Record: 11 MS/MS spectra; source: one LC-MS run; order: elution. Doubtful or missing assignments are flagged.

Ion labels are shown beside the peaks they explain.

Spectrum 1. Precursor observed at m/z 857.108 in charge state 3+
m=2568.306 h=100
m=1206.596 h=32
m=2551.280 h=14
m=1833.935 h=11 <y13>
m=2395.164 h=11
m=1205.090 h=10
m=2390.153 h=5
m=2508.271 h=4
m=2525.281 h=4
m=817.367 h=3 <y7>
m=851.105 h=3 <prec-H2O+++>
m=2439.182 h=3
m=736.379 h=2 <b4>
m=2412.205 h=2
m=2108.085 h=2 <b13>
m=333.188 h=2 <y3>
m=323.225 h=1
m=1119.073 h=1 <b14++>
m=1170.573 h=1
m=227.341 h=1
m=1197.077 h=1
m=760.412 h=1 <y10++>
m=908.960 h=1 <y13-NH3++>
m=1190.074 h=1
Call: [+304.2071]-TQSN[+0.9840]NAENK[+304.2071]RPEEETGR, 0.85
Modifications: a TMTpro tag on the N-terminus, deamidation on N4 and a TMTpro tag on K9
Elemental formula: C92[13C]14H175N29[15N]4O40
Measured neutral mass: 2568.302 Da

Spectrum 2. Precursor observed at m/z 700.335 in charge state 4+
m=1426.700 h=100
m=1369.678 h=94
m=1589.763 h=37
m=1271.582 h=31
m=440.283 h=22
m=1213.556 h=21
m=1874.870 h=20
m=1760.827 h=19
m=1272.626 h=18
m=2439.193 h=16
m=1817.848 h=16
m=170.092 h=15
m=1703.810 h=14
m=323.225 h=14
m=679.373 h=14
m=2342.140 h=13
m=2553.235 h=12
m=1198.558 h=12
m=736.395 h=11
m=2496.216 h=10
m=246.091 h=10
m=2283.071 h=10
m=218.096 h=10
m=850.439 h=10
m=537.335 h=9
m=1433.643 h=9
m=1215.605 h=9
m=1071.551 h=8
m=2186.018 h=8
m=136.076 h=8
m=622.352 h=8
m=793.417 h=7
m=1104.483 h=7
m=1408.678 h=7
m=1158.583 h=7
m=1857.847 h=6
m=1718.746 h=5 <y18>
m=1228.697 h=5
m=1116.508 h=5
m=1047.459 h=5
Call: [+304.2071]-APGAPDPAPGGWGWGWAGGGGWAGGSR at M+2, 0.60; else [+304.2071]-EC[+57.0215]RVLLSLGC[+57.0215]SDLGC[+57.0215]ASC[+57.0215]HSGR, 0.10
More than one sequence is compatible with the scan.
Measured neutral mass: 2797.311 Da (M+2 peak)

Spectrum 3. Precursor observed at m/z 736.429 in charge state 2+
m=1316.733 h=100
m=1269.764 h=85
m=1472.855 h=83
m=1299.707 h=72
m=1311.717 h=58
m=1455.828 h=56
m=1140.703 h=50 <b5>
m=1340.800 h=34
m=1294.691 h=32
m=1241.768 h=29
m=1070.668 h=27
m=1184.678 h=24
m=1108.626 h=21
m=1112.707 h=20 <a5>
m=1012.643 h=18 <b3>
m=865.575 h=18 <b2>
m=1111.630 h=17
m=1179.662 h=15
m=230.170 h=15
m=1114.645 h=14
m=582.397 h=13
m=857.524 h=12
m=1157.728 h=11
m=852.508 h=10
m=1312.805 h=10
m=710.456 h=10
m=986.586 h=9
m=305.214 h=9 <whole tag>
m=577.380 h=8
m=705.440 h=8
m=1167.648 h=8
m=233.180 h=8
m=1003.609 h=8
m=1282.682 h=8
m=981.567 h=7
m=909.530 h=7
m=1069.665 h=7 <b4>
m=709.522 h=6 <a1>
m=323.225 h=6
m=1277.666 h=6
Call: [+304.2071]-K[+304.2071]QFGAQAN, 0.40
Measured neutral mass: 1470.843 Da

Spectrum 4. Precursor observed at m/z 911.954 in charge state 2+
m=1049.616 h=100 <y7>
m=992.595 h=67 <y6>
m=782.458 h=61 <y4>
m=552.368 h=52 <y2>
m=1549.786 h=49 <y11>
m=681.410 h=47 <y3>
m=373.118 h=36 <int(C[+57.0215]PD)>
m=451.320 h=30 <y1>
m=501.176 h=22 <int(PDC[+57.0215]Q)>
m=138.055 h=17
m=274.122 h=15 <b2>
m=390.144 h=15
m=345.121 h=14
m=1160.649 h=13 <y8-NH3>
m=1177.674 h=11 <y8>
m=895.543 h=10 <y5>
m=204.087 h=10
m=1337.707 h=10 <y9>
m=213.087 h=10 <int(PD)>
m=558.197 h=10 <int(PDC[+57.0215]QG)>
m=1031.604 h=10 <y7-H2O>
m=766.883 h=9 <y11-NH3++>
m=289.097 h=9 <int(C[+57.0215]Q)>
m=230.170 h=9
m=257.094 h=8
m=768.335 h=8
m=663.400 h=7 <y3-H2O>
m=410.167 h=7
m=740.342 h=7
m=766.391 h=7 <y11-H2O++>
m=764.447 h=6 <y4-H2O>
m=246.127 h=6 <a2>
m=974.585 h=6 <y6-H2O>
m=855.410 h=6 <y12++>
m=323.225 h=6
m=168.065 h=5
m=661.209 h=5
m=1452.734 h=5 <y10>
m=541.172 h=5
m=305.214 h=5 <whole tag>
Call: IC[+57.0215]PDC[+57.0215]QGPLTETK[+304.2071], 0.99
Modifications: carbamidomethylation on C2, carbamidomethylation on C5 and a TMTpro tag on K13
Elemental formula: C70[13C]7H128N18[15N]2O26S2
Measured neutral mass: 1821.893 Da

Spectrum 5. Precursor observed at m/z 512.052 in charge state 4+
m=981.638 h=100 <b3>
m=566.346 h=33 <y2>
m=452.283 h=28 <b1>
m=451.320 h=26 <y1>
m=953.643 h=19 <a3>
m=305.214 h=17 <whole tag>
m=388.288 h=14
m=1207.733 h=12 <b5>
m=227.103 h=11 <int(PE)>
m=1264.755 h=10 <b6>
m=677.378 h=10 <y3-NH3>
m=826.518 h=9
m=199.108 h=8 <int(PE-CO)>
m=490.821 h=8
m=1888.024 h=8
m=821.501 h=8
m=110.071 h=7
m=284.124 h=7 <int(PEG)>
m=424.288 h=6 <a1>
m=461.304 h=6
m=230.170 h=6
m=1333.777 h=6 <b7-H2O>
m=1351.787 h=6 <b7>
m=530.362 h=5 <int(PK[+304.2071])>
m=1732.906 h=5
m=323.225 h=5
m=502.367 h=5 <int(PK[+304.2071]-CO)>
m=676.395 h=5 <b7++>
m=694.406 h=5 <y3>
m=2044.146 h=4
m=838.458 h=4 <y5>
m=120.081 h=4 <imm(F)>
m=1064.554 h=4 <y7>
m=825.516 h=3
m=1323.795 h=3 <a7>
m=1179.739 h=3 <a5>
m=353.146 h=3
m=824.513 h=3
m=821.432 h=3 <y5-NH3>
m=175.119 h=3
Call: [+304.2071]-FPK[+304.2071]PEGSQDK[+304.2071], 0.99
Modifications: a TMTpro tag on the N-terminus, a TMTpro tag on K3 and a TMTpro tag on K10
Elemental formula: C74[13C]21H152N16[15N]6O26
Measured neutral mass: 2044.179 Da
Termini: one end was not made by the enzyme

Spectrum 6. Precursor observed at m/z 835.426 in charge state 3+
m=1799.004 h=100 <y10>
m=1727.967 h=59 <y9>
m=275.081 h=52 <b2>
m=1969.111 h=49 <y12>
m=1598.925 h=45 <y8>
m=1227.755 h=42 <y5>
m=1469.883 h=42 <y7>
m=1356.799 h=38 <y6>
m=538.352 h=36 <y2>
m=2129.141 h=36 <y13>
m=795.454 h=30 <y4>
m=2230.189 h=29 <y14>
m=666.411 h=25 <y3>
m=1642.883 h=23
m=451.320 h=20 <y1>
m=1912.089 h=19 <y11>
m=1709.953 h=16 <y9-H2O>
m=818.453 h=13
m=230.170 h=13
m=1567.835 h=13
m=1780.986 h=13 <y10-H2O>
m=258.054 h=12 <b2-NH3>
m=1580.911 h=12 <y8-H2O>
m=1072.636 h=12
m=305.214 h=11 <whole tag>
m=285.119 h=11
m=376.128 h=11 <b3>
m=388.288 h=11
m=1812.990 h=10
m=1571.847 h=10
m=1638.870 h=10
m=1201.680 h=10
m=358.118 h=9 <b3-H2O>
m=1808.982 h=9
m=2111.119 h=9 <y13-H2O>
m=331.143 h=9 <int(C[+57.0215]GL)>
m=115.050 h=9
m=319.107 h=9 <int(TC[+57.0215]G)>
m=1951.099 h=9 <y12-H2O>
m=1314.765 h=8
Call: NC[+57.0215]TC[+57.0215]GLAEELEK[+304.2071]EQSK[+304.2071], 0.99
Modifications: carbamidomethylation on C2, carbamidomethylation on C4, a TMTpro tag on K12 and a TMTpro tag on K16
Elemental formula: C91[13C]14H176N24[15N]4O37S2
Measured neutral mass: 2503.256 Da

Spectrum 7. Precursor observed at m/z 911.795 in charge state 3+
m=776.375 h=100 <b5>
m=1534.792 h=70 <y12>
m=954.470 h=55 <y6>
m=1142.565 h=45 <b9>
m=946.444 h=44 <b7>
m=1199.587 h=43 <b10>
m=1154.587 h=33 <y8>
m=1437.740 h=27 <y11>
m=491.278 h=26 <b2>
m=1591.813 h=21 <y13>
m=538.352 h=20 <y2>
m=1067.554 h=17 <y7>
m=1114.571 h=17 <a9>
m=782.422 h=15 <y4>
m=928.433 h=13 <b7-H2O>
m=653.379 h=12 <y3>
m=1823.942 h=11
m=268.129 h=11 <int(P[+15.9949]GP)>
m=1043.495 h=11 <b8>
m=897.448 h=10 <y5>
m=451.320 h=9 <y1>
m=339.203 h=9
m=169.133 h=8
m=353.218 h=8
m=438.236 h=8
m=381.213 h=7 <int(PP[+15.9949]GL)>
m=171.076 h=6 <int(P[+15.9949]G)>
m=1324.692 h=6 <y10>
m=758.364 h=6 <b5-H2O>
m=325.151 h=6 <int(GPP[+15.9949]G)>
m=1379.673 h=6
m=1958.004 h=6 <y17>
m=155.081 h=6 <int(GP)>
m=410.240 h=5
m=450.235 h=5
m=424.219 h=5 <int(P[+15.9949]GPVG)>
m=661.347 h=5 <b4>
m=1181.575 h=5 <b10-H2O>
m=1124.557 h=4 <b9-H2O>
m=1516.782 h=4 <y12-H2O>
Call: [+304.2071]-GEP[+15.9949]GDP[+15.9949]GPVGPP[+15.9949]GLSIGDEDSK[+304.2071], 0.70
Measured neutral mass: 2732.363 Da

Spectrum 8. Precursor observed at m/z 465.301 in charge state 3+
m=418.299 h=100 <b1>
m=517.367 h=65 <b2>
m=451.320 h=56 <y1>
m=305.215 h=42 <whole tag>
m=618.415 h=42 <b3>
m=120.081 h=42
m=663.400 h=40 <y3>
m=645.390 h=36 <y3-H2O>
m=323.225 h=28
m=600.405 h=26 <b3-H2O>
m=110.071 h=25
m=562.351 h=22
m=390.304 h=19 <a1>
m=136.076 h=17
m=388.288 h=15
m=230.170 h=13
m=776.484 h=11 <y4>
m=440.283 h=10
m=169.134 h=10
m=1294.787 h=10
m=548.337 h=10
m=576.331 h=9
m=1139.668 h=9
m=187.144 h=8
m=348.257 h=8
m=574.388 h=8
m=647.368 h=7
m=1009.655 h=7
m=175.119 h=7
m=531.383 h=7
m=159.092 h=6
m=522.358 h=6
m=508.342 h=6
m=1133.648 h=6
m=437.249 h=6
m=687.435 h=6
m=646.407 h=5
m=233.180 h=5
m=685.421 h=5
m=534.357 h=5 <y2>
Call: [+304.2071]-IVTLET[-18.0106]K[+304.2071], 0.80; else [+304.2071]-IVTLE[-18.0106]TK[+304.2071], 0.10
These differ only in where the modification sits.
Measured neutral mass: 1392.881 Da

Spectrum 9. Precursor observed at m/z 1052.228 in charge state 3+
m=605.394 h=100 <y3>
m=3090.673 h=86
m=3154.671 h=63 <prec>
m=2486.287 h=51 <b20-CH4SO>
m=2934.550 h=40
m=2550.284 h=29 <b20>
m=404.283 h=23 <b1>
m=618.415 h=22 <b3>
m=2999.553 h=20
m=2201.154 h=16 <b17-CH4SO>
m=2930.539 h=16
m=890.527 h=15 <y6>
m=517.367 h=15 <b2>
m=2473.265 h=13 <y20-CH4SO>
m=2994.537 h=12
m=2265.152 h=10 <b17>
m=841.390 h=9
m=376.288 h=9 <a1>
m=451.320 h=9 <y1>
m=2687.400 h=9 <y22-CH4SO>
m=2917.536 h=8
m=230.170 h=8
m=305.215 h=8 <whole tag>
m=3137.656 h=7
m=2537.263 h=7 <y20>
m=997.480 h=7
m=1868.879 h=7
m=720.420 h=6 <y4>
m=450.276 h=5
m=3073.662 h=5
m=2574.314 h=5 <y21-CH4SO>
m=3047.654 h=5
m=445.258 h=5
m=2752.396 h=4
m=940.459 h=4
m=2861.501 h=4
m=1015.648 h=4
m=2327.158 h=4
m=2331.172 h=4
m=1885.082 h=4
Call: [+304.2071]-VLTPTQVM[+15.9949]NRPSSISW[+31.9898]DGLDPGK[+304.2071], 0.30
Measured neutral mass: 3153.662 Da

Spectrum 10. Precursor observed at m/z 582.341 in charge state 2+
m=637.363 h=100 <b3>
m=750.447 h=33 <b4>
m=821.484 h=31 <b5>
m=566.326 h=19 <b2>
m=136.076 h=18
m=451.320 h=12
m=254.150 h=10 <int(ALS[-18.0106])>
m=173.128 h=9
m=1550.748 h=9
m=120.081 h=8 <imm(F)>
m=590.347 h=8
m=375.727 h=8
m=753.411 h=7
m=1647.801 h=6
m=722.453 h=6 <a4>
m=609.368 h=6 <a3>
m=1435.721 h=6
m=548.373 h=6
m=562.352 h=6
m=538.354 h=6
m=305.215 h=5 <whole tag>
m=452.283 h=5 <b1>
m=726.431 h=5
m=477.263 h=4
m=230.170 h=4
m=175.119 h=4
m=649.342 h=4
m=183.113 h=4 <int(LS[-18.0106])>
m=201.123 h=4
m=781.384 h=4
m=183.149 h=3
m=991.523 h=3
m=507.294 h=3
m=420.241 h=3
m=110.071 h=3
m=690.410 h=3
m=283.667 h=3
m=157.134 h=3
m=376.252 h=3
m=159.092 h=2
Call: [+304.2071]-FNAIALS[-18.0106]AA, 0.85
Modifications: a TMTpro tag on the N-terminus and dehydration on S7
Elemental formula: C48[13C]7H87N11[15N]2O14
Measured neutral mass: 1162.667 Da

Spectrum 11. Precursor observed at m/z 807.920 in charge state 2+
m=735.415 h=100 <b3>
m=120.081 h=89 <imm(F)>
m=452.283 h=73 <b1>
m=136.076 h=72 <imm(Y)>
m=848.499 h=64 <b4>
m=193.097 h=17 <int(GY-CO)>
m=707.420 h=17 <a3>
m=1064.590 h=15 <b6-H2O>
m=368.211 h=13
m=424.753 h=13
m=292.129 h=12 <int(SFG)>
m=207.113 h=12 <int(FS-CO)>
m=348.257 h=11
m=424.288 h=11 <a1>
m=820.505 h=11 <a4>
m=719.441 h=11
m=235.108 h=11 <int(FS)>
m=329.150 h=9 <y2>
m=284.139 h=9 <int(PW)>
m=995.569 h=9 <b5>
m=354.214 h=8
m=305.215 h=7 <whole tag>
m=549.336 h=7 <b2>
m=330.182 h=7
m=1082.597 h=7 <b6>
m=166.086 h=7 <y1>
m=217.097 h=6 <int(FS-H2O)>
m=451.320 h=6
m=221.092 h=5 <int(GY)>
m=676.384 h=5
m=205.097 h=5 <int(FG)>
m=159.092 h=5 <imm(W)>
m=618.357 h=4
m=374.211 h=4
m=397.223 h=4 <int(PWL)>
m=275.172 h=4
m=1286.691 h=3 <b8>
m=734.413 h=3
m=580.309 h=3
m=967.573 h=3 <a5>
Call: [+304.2071]-FPWLFSFGYF, 0.99
Modifications: a TMTpro tag on the N-terminus
Elemental formula: C80[13C]7H108N12[15N]2O16
Measured neutral mass: 1613.825 Da
Termini: one end was not made by the enzyme

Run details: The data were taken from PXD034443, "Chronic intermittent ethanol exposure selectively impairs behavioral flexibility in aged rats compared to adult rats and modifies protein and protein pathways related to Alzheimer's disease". Sample origin: Rattus norvegicus. Sample conditions: material: hippocampus; time: young adult (8 weeks old at start); tmt mix: ethanol gavage and water gavage rats; fraction: 12. The digesting enzyme was trypsin. The measurements were made on Q Exactive HF.